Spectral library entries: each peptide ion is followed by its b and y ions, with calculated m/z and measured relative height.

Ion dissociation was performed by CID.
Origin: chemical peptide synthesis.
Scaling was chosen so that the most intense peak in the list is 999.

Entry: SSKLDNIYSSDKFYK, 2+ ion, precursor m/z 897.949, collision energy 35
303.17 20 b3
310.18 90 y2
416.25 140 b4
457.24 190 y3
531.28 300 b5
548.27 10 b10++
585.34 350 y4
645.32 100 b6
669.83 20 b12++
690.33 10 y11++
700.37 90 y5
743.36 100 b13++
746.87 90 y12++
758.40 280 b7
787.40 170 y6
810.92 539 y13++
824.90 380 b14++
854.43 80 y14++
874.43 470 y7
921.47 150 b8
1008.50 60 b9
1037.49 999 y8
1095.53 40 b10
1150.58 240 y9
1210.56 450 b11
1264.62 569 y10
1338.65 160 b12
1379.65 440 y11
1485.72 130 b13
1492.73 260 y12
1648.79 70 b14

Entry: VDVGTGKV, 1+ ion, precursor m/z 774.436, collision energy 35
246.18 20 y2
303.20 40 y3
404.25 40 y4
461.27 120 y5
472.24 60 b5
529.26 60 b6
560.34 999 y6
657.36 150 b7
675.37 100 y7

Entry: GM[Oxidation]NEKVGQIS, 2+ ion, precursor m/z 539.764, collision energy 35
205.06 50 b2
219.13 150 y2
319.11 20 b3
347.19 20 y3
380.71 10 y7++
404.21 80 y4
430.70 260 b8++
437.74 60 y8++
448.15 210 b4
487.24 999 b9++
503.28 130 y5
511.25 40 y9++
576.24 140 b5
631.38 140 y6
675.31 150 b6
732.33 90 b7
760.42 30 y7
860.39 509 b8
874.46 220 y8
973.48 10 b9

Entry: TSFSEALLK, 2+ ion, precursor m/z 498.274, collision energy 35
147.11 10 y1
189.09 260 b2
260.20 50 y2
336.16 30 b3
373.28 30 y3
404.23 260 y7++
423.19 30 b4
444.32 60 y4
447.75 30 y8++
552.23 10 b5
573.36 90 y5
660.39 430 y6
736.35 20 b7
807.46 999 y7
849.44 40 b8
894.49 50 y8

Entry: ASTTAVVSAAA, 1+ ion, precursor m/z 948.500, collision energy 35
432.21 10 b5
517.30 10 y6
531.28 60 b6
630.35 120 b7
689.38 50 y8
717.38 60 b8
788.41 440 b9
859.45 999 b10

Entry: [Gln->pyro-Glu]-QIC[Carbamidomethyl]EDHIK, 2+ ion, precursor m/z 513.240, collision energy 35
147.11 70 y1
225.12 140 b2
256.64 30 y4++
260.20 360 y2
321.17 20 y5++
383.64 180 b6++
385.15 869 b3
397.26 789 y3
401.18 999 y6++
440.19 80 b7++
457.72 20 y7++
629.22 170 b5
641.33 679 y5
766.28 709 b6
801.36 160 y6
879.37 799 b7

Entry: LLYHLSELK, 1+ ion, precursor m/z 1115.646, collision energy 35
476.27 50 y4
527.30 210 b4
589.36 100 y5
640.38 549 b5
726.41 210 y6
727.41 190 b6
856.46 799 b7
889.48 200 y7
969.54 999 b8
1002.56 20 y8

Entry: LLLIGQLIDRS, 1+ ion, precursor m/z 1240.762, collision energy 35
453.34 50 b4
490.26 50 y4
510.36 40 b5
603.35 60 y5
638.42 210 b6
731.40 40 y6
751.51 230 b7
788.43 110 y7
864.59 80 b8
901.51 110 y8
979.62 110 b9
1014.59 100 y9
1127.68 80 y10
1135.72 999 b10

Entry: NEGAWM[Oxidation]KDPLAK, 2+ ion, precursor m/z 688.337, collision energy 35
218.15 36 y2
244.09 48 b2
301.11 48 b3
331.23 24 y3
372.15 48 b4
409.73 36 y7++
428.29 999 y4
502.77 36 y8++
523.22 36 b9++
538.28 24 y9++
543.31 84 y5
558.23 48 b5
566.79 289 y10++
579.77 24 b10++
615.28 72 b11++
631.32 120 y11++
671.41 229 y6
705.27 60 b6
818.44 84 y7
833.36 48 b7
948.39 999 b8
1004.52 96 y8
1075.56 12 y9
1132.58 48 y10
1158.52 72 b10
1229.56 108 b11

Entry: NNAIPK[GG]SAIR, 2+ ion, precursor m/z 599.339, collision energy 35
229.09 120 b2
300.13 420 b3
393.24 50 y6++
413.21 190 b4
446.27 30 y4
449.78 10 y7++
485.30 60 y8++
542.32 50 y9++
688.41 10 y5
785.46 999 y6
898.55 90 y7
969.58 60 y8

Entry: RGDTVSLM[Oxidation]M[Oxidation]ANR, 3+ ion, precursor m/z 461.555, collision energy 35
175.12 115 y1
254.12 115 y4++
265.14 77 b5++
289.16 192 y2
308.66 154 b6++
327.64 692 y5++
329.16 115 b3
360.20 230 y3
365.20 115 b7++
384.18 845 y6++
427.70 692 y7++
430.20 577 b4
438.72 999 b8++
507.23 538 y4
512.23 500 b9++
527.75 115 y9++
529.27 768 b5
547.75 230 b10++
604.77 269 b11++
613.78 77 y11++
616.30 461 b6
654.27 615 y5
729.39 230 b7
767.35 115 y6
854.39 77 y7

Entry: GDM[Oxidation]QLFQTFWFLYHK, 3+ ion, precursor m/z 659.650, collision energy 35
284.17 54 y2
320.09 89 b3
354.20 18 y5++
447.24 107 y3
448.15 54 b4
520.77 36 y7++
560.32 107 y4
561.23 214 b5
571.30 107 y8++
635.32 339 y9++
707.39 107 y5
708.86 874 y10++
765.40 999 y11++
829.43 874 y12++
836.36 36 b7
893.47 143 y6
902.95 464 y13++
915.92 36 b14++
937.41 36 b8
1040.54 36 y7
1141.58 36 y8
1270.56 18 b10

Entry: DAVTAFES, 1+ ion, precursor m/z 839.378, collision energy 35
382.16 20 y3
387.19 30 b4
453.20 20 y4
458.22 160 b5
554.25 160 y5
605.29 519 b6
653.31 50 y6
734.34 999 b7

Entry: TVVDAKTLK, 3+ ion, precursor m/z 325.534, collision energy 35
201.12 180 b2
280.69 559 y5++
361.24 10 y3
387.74 999 y7++
415.22 140 b4
437.27 140 y8++
560.38 20 y5